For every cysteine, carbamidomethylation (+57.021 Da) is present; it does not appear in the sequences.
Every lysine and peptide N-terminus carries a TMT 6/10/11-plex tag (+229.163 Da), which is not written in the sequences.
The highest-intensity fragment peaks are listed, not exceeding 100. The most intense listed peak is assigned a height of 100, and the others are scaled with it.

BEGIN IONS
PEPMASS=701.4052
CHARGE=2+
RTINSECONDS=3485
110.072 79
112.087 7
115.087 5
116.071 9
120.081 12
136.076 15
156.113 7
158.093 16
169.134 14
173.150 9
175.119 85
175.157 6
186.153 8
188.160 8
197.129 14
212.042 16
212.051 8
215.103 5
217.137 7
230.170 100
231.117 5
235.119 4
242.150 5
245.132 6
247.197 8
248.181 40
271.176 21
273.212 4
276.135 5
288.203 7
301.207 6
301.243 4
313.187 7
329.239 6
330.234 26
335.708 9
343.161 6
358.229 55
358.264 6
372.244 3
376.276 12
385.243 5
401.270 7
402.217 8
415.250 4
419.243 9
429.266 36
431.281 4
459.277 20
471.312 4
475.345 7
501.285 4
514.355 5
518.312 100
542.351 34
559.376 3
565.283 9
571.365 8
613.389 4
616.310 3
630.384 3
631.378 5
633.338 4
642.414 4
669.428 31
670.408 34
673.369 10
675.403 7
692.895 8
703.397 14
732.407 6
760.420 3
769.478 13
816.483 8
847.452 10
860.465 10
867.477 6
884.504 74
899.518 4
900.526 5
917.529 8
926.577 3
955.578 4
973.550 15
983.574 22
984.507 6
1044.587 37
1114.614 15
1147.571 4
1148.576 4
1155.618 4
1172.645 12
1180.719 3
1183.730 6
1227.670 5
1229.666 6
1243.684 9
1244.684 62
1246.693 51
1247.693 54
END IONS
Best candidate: QALQVDVMIR
Reliability: very strong
Modified residues: only the fixed ones; Formula: C58[13C]4H109N16[15N]O17S; Calculated monoisotopic mass: 1400.8013 Da; Error: -3.9 ppm; Cleavages seen: 9 of 9; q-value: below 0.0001; Source protein: DUF4330 domain-containing protein (Synpcc7942_1932, Q31LV7); Protein positions: 50-59; Order taken from the database: none
Fragment matches:
mz,ion
230.170,whole tag
518.312,y4
175.119,y1
884.504,b6
358.229,b1
1044.587,y9
429.266,b2
542.351,b3
670.408,b4
330.234,a1
983.574,b7
271.176,y2-NH3
158.093,y1-NH3
1114.614,b8
973.550,y8
769.478,b5
860.465,y7
419.243,y3
402.217,y3-NH3
692.895,p-NH3^2
401.270,a2
288.203,y2
112.087,Imm-R-NH3
313.187,internal-ALQ
217.137,internal-MI-CO
343.161,internal-QVD
732.407,y6
245.132,internal-MI
867.477,b6-NH3
215.103,internal-VD
514.355,a3
242.150,internal-LQ
231.117,internal-VM
633.338,y5
642.414,a4
501.285,y4-NH3
955.578,a7
616.310,y5-NH3

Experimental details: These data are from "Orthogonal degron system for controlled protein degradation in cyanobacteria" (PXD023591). Source species: Synechococcus elongatus PCC 7942 = FACHB-805. The protease used was trypsin.